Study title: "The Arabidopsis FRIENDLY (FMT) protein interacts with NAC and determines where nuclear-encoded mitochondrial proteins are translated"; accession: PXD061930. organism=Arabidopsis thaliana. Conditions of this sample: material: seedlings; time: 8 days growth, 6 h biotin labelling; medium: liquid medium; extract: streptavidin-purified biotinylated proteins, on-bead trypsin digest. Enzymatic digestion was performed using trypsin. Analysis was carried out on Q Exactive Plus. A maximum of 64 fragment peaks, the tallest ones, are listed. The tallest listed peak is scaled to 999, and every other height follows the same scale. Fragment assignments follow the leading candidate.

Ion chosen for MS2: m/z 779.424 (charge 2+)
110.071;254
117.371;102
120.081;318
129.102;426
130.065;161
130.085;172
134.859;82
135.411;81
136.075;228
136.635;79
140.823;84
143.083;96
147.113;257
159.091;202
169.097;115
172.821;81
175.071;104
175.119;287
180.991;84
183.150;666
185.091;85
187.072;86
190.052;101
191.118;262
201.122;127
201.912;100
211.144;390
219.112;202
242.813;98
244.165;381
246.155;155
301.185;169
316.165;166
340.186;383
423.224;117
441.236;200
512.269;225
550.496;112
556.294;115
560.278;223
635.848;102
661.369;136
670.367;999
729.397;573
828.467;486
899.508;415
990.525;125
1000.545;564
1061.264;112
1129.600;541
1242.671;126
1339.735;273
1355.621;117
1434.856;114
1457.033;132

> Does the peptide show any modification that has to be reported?
No, nothing to report.

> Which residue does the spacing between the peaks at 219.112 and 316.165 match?
Gap: 97.053 | Match: proline (P) | Residue mass: 97.053

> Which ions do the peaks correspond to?
immonium F = 120.081, y1-H2O = 129.102, y1-NH3 = 130.085, y1 = 147.113, internal PI-CO = 183.150, a2 = 191.118, internal PI = 211.144, b2 = 219.112, y3 = 301.185, b3 = 316.165, internal PIE = 340.186, internal PIET = 441.236, internal PIETA = 512.269, y11-H2O 2+ = 556.294, y13-H2O 2+ = 661.369, y13 2+ = 670.367, y7 = 729.397, y8 = 828.467, y9 = 899.508, y10 = 1000.545, y11 = 1129.600, y12 = 1242.671, y13 = 1339.735

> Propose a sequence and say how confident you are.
{"AFPIETAVSNARPGK": "high, 99%"}

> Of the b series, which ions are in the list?
b2 and b3.